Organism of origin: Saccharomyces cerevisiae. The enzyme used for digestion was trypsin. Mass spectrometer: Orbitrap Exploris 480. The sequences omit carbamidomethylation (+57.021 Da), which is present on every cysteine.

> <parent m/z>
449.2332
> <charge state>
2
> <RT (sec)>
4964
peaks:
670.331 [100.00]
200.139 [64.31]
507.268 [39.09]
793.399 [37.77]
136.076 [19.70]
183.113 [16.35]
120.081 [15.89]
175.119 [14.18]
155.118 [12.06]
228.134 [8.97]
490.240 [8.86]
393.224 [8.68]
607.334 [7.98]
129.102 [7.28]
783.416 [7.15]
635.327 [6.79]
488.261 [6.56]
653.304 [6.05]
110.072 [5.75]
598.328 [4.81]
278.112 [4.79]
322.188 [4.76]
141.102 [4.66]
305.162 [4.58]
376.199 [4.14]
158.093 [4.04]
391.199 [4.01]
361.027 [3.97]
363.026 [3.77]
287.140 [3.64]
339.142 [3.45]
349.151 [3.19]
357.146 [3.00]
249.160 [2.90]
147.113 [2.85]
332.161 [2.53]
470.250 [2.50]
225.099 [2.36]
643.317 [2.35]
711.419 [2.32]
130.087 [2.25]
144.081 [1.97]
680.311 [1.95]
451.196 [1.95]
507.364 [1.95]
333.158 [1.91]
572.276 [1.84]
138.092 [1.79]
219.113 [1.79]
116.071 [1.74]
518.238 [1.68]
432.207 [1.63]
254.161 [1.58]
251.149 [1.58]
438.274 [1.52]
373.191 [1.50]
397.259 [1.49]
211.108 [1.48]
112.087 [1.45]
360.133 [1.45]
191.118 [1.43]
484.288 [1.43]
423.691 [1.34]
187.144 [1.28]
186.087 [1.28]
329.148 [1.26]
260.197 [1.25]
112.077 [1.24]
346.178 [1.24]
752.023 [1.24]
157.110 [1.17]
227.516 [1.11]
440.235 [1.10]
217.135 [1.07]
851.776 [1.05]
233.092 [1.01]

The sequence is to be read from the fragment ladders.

The precursor m/z of 449.2332 at charge 2+ translates to a neutral mass of 896.452 Da.

Series: y; read from: C-terminus; start: water plus a proton (19.018):
y1 175.119: +156.101 = R
y2 322.188: +147.069 = F
y3 393.224: +71.036 = A
y4 507.268: +114.044 = N
y5 670.331: +163.063 = Y
y6 783.416: +113.085 = L/I
From the end of the y ladder to the whole peptide (MH+): 114.04 = N

b series, read from the N-terminus, beginning at a proton (1.007):
b2 228.134: +227.127 = a gap that could be A + R, or L/I + N, or Q + V
b3 391.199: +163.065 = Y

matched_peptide = NLYNAFR; calculated_mass = 896.450 Da. The ladders do not distinguish L from I.

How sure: 99%
Peak labels: 670.331: y5+, 200.139: a2+, 507.268: y4+, 136.076: Imm-Y, 120.081: Imm-F, 175.119: y1+, 228.134: b2+, 490.240: y4-NH3+, 393.224: y3+, 783.416: y6+, 653.304: y5-NH3+, 278.112: int(YN), 322.188: y2+, 305.162: y2-NH3+, 376.199: y3-NH3+, 158.093: y1-NH3+, 391.199: b3+, 349.151: int(YNA), 333.158: int(NAF), 219.113: int(AF), 373.191: b3-H2O+, 211.108: b2-NH3+, 112.087: Imm-R-NH3, 191.118: int(AF-CO), 186.087: int(NA), 157.110: y1-H2O+